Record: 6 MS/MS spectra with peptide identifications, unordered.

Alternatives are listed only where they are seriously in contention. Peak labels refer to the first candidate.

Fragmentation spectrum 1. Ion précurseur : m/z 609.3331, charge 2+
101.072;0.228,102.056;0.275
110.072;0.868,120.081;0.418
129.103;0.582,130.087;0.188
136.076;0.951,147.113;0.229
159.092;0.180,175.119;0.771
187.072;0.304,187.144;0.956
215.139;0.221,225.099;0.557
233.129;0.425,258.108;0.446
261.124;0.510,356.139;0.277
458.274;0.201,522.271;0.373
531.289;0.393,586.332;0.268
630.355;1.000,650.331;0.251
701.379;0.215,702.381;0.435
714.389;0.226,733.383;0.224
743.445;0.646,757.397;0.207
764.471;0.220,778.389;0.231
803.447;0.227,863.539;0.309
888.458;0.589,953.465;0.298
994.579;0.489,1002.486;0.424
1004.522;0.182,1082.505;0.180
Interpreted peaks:
y1	175.119
y5	531.289
y6	630.355
y7	743.445
imm E	102.056
imm Y	136.076
Rank 1: VDPYIVAVGER
How sure: high, 90%
Also possible: none found
Mods: none
Mass error: +5.3 ppm
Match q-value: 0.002
Protein: FG-GAP repeat protein, putative (Tb11.01.7770, Q381H5)
Location: 581-591
Taxon: Trypanosoma brucei

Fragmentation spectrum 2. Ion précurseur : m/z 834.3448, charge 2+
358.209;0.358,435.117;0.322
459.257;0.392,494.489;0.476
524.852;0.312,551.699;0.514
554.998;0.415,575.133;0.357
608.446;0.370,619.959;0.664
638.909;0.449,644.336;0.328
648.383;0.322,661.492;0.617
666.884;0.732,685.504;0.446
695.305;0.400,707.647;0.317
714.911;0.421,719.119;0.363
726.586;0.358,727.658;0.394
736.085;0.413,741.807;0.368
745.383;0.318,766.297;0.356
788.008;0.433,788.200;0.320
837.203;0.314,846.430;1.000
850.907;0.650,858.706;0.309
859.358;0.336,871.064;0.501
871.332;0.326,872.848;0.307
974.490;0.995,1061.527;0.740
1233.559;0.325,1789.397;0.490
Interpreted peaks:
y4	358.209
y5	459.257
y7	644.336
y8	745.383
y9	846.430
y11	974.490
y12	1061.527
y14	1233.559
b4	435.117
Rank 1: GDM(ox)DGDSGATTNATGGPK
How sure: high, 90%
Also possible: none found
Mods: oxidation on M3
Mass error: +0.6 ppm
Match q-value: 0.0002
Protein: PAB1-binding protein 1 (PBP1, Q57UZ7)
Location: 528-545
Taxon: Trypanosoma brucei

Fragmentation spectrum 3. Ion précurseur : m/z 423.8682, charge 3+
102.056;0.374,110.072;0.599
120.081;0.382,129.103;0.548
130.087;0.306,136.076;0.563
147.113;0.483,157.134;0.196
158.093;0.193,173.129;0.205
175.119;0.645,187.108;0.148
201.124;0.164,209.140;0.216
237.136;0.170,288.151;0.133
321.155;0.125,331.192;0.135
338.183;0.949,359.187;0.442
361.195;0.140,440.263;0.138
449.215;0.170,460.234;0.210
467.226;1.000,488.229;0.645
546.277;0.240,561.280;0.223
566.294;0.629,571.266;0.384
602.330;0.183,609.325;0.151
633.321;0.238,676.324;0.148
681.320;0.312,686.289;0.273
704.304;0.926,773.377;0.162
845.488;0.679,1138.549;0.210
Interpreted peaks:
y1	175.119
y2	338.183
y3	467.226
y4	566.294
y5	681.320
b2	288.151
b3	359.187
b4	488.229
b6	704.304
y1-NH3	158.093
y2-NH3	321.155
y3-H2O	449.215
b5-H2O	571.266
b6-H2O	686.289
a3	331.192
a4	460.234
imm E	102.056
imm Y	136.076
Rank 1: RMAETDVEYR
How sure: very high, 99%
Also possible: none found
Mods: none
Mass error: +0.7 ppm
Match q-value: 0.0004
Protein: Paraflagellar rod component (Tb08.30K1.530, Q57TU7)
Location: 249-258
Taxon: Trypanosoma brucei

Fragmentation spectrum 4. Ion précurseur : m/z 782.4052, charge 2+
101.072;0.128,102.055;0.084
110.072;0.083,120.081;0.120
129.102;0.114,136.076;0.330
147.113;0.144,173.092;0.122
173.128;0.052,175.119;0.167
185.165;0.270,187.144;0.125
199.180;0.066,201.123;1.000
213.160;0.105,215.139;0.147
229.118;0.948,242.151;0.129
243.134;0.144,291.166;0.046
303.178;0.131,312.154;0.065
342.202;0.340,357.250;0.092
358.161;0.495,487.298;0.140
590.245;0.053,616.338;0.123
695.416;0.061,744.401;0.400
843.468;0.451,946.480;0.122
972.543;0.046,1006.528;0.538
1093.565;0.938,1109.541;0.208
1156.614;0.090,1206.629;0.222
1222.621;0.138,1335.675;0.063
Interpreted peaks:
y1	175.119
y2	303.178
y4	487.298
y5	616.338
y6	744.401
y7	843.468
y8	1006.528
y9	1093.565
b2	229.118
b3	358.161
a2	201.123
int(IE-CO)	215.139
int(IQ)	242.151
int(IE)	243.134
imm Q	101.072
imm E	102.055
imm Y	136.076
Rank 1: DIELSYVQEAIQR
How sure: very high, 99%
Also possible: none found
Mods: none
Mass error: +1.2 ppm
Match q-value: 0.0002
Protein: Helicase, putative (Tb09.211.4430, Q38D68)
Location: 692-704
Taxon: Trypanosoma brucei

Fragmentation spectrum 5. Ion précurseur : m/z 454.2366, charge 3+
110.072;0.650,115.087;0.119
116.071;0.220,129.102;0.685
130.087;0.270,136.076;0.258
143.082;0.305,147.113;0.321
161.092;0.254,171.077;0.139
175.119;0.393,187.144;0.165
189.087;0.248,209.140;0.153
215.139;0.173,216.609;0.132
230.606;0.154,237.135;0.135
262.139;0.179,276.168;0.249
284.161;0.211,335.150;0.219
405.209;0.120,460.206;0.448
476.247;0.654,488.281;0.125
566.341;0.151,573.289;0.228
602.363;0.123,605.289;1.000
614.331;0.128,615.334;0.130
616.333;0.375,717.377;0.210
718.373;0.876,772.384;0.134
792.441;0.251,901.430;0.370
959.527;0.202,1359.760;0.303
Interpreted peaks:
y1	147.113
y2	262.139
y6	717.377
b4	460.206
b4++	230.606
b5	573.289
b7	772.384
b8	901.430
y1-H2O	129.102
y1-NH3	130.087
imm H	110.072
Rank 1: HNAHLAQEVVDK
How sure: very high, 99%
Also possible: none found
Mods: none
Mass error: -1.1 ppm
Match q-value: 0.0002
Protein: Sperm-associated antigen 6 (TB927.1.2670, Q4GYV5)
Location: 155-166
Taxon: Trypanosoma brucei

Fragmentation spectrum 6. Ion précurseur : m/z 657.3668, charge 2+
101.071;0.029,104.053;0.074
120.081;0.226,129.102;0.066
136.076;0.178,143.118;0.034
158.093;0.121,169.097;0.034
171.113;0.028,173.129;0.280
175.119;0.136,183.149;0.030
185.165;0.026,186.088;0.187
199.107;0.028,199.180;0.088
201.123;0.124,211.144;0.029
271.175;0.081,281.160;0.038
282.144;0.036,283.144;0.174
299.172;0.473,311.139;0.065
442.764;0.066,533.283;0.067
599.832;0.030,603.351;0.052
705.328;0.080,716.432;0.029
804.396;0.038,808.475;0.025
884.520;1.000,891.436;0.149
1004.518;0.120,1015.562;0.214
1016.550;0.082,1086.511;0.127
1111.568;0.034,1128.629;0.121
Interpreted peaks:
y1	175.119
y5	603.351
y6	716.432
y8	884.520
y8++	442.764
y9	1015.562
b2	186.088
b3	299.172
b3-H2O	281.160
b3-NH3	282.144
a2	158.093
a3	271.175
int(PA)	169.097
int(LS-CO)	173.129
int(LS)	201.123
imm M	104.053
Rank 1: NALMPALVELSR
How sure: very high, 99%
Also possible: none found
Mods: none
Mass error: +1.3 ppm
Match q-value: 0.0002
Protein: Nucleoside diphosphate kinase (Tb11.02.1260, Q386D5)
Location: 214-225
Taxon: Trypanosoma brucei

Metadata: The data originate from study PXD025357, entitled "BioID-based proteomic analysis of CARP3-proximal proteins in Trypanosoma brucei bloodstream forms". Sample origin: Trypanosoma brucei. The digestion used trypsin. The measurements were made on Q Exactive. Note that fragments of known charge are reported as if singly charged.